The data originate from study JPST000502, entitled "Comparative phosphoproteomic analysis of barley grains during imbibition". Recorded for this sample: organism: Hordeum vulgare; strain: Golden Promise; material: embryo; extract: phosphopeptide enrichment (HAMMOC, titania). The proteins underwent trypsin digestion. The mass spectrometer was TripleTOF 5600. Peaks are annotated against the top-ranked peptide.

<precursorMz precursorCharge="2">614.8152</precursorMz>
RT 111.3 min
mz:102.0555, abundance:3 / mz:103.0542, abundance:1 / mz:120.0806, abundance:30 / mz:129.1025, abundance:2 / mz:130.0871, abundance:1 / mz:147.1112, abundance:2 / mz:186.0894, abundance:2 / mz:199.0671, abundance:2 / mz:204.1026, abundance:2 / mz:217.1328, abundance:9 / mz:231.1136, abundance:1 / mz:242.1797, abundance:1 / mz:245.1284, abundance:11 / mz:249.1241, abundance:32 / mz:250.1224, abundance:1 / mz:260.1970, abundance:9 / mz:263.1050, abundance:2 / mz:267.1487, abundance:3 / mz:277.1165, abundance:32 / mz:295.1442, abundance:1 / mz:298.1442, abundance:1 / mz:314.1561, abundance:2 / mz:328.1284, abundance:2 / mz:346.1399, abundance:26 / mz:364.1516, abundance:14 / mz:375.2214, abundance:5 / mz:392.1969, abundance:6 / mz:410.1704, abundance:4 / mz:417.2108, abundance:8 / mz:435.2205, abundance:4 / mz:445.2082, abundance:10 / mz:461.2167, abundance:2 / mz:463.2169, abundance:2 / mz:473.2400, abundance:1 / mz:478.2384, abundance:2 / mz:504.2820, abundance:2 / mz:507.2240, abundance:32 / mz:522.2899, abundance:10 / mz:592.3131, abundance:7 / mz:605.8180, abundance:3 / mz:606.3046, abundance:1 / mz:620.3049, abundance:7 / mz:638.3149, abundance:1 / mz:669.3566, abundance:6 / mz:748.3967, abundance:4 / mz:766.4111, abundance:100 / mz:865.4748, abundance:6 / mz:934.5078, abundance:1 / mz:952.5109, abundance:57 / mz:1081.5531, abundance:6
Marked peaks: 147.1112 -> y1, 260.1970 -> y2, 375.2214 -> y3, 522.2899 -> y4, 669.3566 -> y5, 766.4111 -> y6, 865.4748 -> y7, 952.5109 -> y8, 1081.5531 -> y9, 277.1165 -> b2, 364.1516 -> b3, 463.2169 -> b4, 129.1025 -> y1-H2O, 130.0871 -> y1-NH3, 504.2820 -> y4-H2O, 748.3967 -> y6-H2O, 934.5078 -> y8-H2O, 346.1399 -> b3-H2O, 445.2082 -> b4-H2O, 249.1241 -> a2, 435.2205 -> a4, 606.3046 -> prec-NH3^2+, 217.1328 -> int. PF-CO, 245.1284 -> int. PF, 267.1487 -> int. FF-CO, 295.1442 -> int. FF, 392.1969 -> int. PFF, 410.1704 -> int. FFD, 507.2240 -> int. PFFD, 620.3049 -> int. PFFDL, 102.0555 -> imm(E), 120.0806 -> imm(F)
Match: FESVPFFDLK, 0.99
Mods: none | Formula: C61H85N11O16 | Calculated monoisotopic mass: 1227.6176 Da | Intensity explained: 91% | Bond coverage: 9 of 9 | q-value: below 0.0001 | Observed mass: 1227.616 Da | Residues the ladder does not order: none